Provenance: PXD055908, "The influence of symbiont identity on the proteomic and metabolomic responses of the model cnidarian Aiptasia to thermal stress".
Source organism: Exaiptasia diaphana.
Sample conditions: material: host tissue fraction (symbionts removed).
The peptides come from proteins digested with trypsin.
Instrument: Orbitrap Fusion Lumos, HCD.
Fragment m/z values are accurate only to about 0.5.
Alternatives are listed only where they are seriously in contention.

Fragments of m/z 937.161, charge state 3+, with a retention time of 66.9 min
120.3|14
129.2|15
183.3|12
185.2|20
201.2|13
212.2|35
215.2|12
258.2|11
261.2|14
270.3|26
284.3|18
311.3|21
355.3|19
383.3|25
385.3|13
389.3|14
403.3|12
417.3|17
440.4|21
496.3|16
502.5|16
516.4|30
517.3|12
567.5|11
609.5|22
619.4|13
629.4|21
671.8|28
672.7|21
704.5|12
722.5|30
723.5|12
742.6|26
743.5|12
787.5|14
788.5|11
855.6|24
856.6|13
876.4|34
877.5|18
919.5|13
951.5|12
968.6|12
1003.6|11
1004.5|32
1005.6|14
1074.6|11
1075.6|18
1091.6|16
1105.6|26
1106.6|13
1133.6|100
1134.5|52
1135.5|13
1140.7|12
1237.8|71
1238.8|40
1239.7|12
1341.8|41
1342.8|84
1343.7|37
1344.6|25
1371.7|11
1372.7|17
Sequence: ITFRGEGDQEPNVEPGDIILILQQK
Confidence: almost certain
Elemental formula: C124H201N33O41 | Calculated monoisotopic mass: 2808.4658 Da | Backbone bonds with an ion: 14 of 24 | Taxon: Exaiptasia diaphana | Precursor neutral mass: 2808.461 Da
Ions assigned: 120.3 (immonium F) | 215.2 (b2) | 258.2 (y2-NH3) | 385.3 (y3-H2O) | 403.3 (y3) | 516.4 (y4) | 517.3 (y4 isotope) | 567.5 (b10^2+) | 629.4 (y5) | 704.5 (b6) | 722.5 (b13^2+) | 742.6 (y6) | 743.5 (y6 isotope) | 855.6 (y7) | 856.6 (y7 isotope) | 876.4 (b8) | 877.5 (b8 isotope) | 968.6 (y8) | 1004.5 (b9) | 1005.6 (b9 isotope) | 1105.6 (a10) | 1133.6 (b10) | 1134.5 (b10 isotope) | 1140.7 (y10) | 1237.8 (y11) | 1238.8 (y11 isotope)